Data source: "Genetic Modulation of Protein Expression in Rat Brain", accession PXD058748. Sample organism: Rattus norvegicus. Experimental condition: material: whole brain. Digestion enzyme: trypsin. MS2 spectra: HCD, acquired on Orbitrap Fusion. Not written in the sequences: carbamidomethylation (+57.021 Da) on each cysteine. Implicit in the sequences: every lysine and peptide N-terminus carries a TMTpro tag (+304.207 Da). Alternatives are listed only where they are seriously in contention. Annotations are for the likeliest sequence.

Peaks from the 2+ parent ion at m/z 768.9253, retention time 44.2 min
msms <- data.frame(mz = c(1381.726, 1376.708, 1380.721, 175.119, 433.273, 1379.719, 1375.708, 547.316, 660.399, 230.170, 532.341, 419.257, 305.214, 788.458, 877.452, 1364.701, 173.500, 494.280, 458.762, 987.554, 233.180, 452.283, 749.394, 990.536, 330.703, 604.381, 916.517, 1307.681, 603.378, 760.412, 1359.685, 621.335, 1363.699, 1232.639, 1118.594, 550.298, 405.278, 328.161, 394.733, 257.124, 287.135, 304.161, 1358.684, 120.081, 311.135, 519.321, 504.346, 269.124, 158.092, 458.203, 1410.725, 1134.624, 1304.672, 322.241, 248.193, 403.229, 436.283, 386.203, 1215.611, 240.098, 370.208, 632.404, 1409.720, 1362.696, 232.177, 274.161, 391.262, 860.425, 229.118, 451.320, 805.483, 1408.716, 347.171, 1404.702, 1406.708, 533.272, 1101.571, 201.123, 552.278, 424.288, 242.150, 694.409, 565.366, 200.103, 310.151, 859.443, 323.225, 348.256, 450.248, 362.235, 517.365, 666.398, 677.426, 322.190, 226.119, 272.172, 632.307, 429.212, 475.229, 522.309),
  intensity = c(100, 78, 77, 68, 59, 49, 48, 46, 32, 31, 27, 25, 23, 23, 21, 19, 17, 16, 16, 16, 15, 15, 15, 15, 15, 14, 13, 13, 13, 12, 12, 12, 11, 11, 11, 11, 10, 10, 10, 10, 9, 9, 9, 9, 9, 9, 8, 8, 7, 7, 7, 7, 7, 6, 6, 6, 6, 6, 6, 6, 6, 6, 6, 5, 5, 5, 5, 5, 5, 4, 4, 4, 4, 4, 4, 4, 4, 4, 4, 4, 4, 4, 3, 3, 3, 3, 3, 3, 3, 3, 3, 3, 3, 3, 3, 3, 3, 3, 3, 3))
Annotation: 175.119 (y1 +R), 304.161 (y2 +E), 403.229 (y3 +V), 550.298 (y4 +F), 621.335 (y5 +A), 749.394 (y6 +Q), 877.452 (y7 +Q), 990.536 (y8 +I), 1118.594 (y9 +Q), 419.257 (b1 +N), 547.316 (b2 +Q), 660.399 (b3 +I), 788.458 (b4 +Q), 916.517 (b5 +Q), 987.554 (b6 +A), 1134.624 (b7 +F), 158.092 (y1-NH3), 287.135 (y2-NH3), 386.203 (y3-NH3), 533.272 (y4-NH3), 859.443 (y7-H2O), 860.425 (y7-NH3), 1101.571 (y9-NH3), 391.262 (a1), 519.321 (a2), 632.404 (a3), 760.412 (precursor-NH3 2+), 328.161 (internal QQA), 347.171 (internal QAF), 370.208 (internal QIQ), 475.229 (internal QQAF), 120.081 (imm(F)), 305.214 (tag ion)
Best match: NQIQQAFVER (prob. 99%)
Modified residues: only the fixed ones; Elemental formula: C61[13C]7H110N18[15N]2O20; Calculated mass: 1535.8381 Da; Precursor mass error: -1.3 ppm; Cleavages seen: 9 of 9; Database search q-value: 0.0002; Precursor neutral mass: 1535.836 Da